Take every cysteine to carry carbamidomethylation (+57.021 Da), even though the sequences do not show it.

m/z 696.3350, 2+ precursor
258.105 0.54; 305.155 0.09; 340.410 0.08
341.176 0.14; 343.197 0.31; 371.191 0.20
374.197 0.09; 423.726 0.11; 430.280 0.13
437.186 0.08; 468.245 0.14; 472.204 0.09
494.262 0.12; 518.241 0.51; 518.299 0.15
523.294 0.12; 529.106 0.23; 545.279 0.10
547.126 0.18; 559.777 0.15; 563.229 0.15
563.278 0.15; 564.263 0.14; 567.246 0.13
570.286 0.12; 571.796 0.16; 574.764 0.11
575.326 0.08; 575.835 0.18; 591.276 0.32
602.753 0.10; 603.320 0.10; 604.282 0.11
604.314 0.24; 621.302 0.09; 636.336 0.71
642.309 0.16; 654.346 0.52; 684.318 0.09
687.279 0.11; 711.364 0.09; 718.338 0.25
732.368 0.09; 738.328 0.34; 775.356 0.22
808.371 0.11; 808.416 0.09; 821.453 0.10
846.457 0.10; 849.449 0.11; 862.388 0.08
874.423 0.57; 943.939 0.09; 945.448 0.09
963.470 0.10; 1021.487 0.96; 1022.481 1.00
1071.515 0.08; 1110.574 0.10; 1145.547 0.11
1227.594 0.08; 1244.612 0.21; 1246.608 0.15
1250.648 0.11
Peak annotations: 518.241: y5+ | 738.328: y7+ +GY | 1021.487: y10+ +PSV | 258.105: b3+ +GEA | 371.191: b4+ +L | 468.245: b5+ +P | 654.346: b7+ +SV | 711.364: b8+ +G | 874.423: b9+ +Y | 1145.547: b12+ +VDG | 1244.612: b13+ +V | 636.336: b7-H2O+ | 343.197: a4+ | 1022.481: y10+ isotope
Plausible peptides:
  GEALPSVGYVDGVE [99%]
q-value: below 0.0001
Protein's organism: Caulobacter vibrioides
Precursor neutral mass: 1390.655 Da
Termini: one end was not made by the enzyme
Order not shown by the fragments: G1-A3, S6-V7, V10-G12

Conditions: The sample was sourced from Caulobacter vibrioides NA1000. The sample: strain: NA1000; medium: PYE. Digestion protease: trypsin. Acquisition was done on timsTOF Pro.